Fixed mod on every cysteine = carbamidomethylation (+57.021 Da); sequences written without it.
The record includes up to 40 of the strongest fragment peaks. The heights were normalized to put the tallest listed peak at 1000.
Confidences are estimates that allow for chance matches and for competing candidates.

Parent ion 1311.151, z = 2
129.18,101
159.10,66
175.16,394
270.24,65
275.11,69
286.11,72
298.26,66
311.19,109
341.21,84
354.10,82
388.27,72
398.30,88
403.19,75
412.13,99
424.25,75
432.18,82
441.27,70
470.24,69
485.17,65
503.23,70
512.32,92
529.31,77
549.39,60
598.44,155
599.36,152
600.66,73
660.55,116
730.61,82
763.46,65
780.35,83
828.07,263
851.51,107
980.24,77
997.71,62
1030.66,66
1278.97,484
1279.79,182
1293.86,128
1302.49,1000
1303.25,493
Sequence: QQAIALGLGDRFEEIEANYAAADR
Confidence: high
Modified residues: none
Explained intensity: 43%
Bonds covered: 8 of 23
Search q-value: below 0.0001
Source protein: Pyruvate carboxylase (pca, I7G857)
Observed mass: 2620.287 Da
Order not shown by the fragments: Q1-I4, L6-D10, R11-E16, N18-Y19, A21-D23
Assigned peaks: {"1302.49": "p-H2O(2+)", "175.16": "y1", "828.07": "y14(2+)", "311.19": "b3-NH3", "851.51": "y8", "512.32": "b5", "780.35": "y7", "432.18": "y4", "424.25": "b4-NH3", "441.27": "b4", "503.23": "y5", "763.46": "y7-NH3", "485.17": "y5-H2O"}

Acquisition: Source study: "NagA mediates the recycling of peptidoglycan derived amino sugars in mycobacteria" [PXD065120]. The sample derives from Mycolicibacterium smegmatis. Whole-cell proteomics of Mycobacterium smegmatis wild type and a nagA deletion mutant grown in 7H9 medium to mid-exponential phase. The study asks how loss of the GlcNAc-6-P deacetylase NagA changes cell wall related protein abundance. Experimental condition: material: whole cells; medium: Middlebrook 7H9; time: mid-exponential phase (OD600 0.8); genotype: wild type. The sample was digested using trypsin. The spectra were recorded on Orbitrap Fusion. The fragment scans are low resolution (about ±0.5 m/z).